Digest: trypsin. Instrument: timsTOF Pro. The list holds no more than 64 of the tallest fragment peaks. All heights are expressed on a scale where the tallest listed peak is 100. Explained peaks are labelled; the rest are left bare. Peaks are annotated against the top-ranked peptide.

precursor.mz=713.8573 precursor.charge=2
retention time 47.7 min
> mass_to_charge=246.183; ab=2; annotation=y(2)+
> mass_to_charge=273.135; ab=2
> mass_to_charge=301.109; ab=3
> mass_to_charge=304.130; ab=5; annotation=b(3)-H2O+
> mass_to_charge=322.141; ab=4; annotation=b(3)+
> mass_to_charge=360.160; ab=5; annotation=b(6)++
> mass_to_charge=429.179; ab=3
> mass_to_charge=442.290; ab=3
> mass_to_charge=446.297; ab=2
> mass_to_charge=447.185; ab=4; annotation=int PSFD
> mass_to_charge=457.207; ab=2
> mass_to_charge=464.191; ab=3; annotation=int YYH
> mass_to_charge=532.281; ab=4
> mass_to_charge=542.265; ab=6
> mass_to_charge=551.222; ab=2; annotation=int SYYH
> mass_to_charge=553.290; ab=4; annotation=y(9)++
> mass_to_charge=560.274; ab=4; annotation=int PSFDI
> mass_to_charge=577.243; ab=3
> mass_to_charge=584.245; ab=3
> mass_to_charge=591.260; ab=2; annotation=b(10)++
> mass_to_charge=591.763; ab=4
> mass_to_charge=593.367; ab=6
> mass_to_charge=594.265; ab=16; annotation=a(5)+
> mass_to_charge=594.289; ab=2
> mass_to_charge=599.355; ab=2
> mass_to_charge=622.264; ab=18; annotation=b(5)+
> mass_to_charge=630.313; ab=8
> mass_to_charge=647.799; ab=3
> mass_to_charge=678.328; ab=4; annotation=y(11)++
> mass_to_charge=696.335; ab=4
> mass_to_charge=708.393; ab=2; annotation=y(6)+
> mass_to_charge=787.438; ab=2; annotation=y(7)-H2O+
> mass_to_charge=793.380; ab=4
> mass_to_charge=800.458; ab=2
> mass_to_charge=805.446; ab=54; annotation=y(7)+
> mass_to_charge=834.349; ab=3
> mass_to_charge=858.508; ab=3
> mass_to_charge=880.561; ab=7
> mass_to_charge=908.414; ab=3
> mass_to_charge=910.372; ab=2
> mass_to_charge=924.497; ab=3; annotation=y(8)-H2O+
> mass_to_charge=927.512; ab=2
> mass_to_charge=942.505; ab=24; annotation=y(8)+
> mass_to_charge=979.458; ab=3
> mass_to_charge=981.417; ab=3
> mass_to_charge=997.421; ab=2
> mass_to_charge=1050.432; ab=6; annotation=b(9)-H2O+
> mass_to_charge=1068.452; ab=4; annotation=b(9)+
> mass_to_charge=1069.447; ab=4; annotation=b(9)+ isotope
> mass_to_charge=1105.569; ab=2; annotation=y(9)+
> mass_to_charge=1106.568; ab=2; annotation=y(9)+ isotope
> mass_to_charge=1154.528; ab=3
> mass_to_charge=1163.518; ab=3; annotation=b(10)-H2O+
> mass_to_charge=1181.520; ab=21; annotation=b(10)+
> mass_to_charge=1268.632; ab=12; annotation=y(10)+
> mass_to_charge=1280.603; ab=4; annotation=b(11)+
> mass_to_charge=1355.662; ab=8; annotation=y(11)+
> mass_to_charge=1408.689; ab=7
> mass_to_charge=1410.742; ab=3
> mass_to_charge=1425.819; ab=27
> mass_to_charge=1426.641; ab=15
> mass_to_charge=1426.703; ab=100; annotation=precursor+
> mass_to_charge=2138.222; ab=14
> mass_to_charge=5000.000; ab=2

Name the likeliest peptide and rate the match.
ASYYHPSFDIVK (very high)

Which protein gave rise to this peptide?
NHL repeat containing protein (OXD698_LOCUS33528, A0A819T179, Adineta steineri), residues 411 to 422; it is shared, with other genes numbering 1.